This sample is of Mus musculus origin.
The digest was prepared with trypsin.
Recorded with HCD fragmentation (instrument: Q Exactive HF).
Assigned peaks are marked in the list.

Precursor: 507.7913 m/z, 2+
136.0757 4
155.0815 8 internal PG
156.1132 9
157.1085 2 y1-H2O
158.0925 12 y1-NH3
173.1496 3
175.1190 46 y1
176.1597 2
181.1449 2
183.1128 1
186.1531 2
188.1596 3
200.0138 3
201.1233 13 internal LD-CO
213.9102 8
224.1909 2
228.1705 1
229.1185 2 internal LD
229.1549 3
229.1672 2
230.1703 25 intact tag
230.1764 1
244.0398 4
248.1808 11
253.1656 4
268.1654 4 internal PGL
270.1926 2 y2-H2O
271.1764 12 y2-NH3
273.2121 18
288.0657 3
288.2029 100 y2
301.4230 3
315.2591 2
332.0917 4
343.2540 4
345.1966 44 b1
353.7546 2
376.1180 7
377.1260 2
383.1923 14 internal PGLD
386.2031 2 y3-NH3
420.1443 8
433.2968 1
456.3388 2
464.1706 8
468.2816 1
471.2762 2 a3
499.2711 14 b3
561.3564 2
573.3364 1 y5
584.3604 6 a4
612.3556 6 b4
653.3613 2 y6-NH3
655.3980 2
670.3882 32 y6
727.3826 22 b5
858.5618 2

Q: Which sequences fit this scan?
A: [TMT6plex]-DPGLDLR
Posterior probability: 99%
Close rivals: n/a